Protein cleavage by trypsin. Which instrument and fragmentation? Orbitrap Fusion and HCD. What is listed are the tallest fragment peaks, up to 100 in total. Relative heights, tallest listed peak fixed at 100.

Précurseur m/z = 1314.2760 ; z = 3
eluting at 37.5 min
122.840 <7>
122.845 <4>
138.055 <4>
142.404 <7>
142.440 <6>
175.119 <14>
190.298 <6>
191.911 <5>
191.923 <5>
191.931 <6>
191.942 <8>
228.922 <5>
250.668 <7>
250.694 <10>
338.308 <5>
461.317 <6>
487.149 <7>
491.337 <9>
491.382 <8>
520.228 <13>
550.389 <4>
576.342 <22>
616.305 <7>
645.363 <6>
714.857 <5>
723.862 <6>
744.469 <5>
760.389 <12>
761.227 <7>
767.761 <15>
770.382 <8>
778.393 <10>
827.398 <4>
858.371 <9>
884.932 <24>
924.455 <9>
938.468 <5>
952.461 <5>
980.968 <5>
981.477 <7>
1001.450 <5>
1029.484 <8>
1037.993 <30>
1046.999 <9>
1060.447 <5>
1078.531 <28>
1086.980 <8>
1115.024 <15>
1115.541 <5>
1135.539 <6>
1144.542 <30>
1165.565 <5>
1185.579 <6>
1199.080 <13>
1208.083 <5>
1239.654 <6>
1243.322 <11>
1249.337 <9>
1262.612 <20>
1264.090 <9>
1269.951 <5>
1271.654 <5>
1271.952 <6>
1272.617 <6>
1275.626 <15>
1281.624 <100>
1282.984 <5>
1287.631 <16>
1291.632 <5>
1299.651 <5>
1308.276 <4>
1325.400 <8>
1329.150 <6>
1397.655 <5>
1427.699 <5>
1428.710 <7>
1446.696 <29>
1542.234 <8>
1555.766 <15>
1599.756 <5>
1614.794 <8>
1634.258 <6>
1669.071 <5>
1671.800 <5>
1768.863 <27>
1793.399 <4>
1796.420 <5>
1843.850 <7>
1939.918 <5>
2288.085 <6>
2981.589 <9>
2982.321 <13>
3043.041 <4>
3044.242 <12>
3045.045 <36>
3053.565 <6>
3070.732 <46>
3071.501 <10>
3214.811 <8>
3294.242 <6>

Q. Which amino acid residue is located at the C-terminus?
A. Arginine (R).

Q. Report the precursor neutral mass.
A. With 1.00728 as the proton mass, (m/z − 1.00728) × 3 = 3939.806 Da.

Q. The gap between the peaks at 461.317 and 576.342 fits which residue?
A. The observed gap, 115.025, agrees with the residue mass of aspartate (D), 115.027.

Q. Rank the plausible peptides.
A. {"[+304.2071]-RDS[+79.9663]DMASHIQQPGGHGNPGPAPSPSPGPGPGPGASER": "confident"}

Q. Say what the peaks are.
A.
mz,ion
175.119,y1
461.317,b1
520.228,internal PGGHGN
576.342,b2
616.305,y6
645.363,b3-H3PO4
714.857,y16-H2O(2+)
723.862,y16(2+)
760.389,b4-H3PO4
770.382,y8
778.393,b11-H3PO4(2+)
827.398,y9
858.371,b4
884.932,y20(2+)
924.455,y10
952.461,b15-H3PO4(2+)
980.968,b16-H3PO4(2+)
981.477,y11
1001.450,b15(2+)
1037.993,b17-H3PO4(2+)
1060.447,b6
1078.531,y12
1086.980,b17(2+)
1115.024,b19-H3PO4(2+)
1135.539,y26-H2O(2+)
1144.542,y26(2+)
1165.565,y13
1199.080,b21-H3PO4(2+)
1262.612,y14
1264.090,y28-NH3(2+)
1272.617,y28(2+)
1281.624,p-H3PO4(3+)
1299.651,b9-H3PO4
1308.276,p-H2O(3+)
1329.150,y29(2+)
1427.699,b10-H3PO4
1428.710,y16-H2O
1446.696,y16
1542.234,y33(2+)
1555.766,b11-H3PO4
1599.756,y34(2+)
1614.794,y18
1634.258,y35-H3PO4(2+)
1671.800,y19
1768.863,y20
1939.918,y22
2288.085,y26